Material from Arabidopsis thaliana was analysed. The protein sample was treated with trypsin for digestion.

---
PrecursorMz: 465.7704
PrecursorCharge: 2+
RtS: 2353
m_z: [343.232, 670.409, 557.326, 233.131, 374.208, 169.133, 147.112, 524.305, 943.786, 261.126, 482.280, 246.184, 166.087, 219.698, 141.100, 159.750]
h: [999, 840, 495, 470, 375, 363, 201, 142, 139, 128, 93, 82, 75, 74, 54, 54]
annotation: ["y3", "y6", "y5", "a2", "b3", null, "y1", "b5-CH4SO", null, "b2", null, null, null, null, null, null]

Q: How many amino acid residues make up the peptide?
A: Residues: 8.

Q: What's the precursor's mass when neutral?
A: Neutral mass: 929.526 Da; formula: (m/z − 1.00728) × 2.

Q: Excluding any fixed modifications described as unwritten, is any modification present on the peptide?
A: Yes, specifically oxidation on M1.

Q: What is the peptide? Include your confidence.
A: M(+15.99)LIVDPVK
Conf.: confident
Could also be: none

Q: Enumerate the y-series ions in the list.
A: y1, y3, y5 and y6.